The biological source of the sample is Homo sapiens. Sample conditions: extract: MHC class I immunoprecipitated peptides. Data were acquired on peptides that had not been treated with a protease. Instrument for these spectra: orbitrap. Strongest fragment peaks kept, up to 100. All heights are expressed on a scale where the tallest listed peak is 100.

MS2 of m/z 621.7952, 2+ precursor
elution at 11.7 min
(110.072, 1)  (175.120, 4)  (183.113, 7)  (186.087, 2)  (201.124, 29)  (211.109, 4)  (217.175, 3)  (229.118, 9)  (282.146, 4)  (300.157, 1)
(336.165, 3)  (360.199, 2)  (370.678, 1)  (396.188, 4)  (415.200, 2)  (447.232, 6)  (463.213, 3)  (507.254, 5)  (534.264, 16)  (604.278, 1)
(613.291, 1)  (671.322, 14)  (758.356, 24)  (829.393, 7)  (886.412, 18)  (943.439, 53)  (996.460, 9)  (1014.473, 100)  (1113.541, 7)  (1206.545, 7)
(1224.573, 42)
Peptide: EVAGGASHSSGQR [confident]
Mods: none
Chemical formula: C48H79N19O20
Calculated monoisotopic mass: 1241.5749 Da
Mass error: +0.8 ppm
Explained intensity: 83%
Taxon: Homo sapiens
Neutral mass: 1241.576 Da
Order not shown by the fragments: G11-Q12
Ions assigned: y1+ +R (175.120), y3+ +GQ (360.199), y4+ +S (447.232), y5+ +S (534.264), y6+ +H (671.322), y6++ (336.165), y7+ +S (758.356), y8+ +A (829.393), y8++ (415.200), y9+ +G (886.412), y10+ +G (943.439), y11+ +A (1014.473), y12+ +V (1113.541), b2+ +EV (229.118), b3+ +A (300.157), y7-H2O++ (370.678), y10-H2O++ (463.213), y11-H2O+ (996.460), b2-H2O+ (211.109), b3-H2O+ (282.146), b5-H2O+ (396.188), a2+ (201.124), GQ internal (186.087), immonium H (110.072)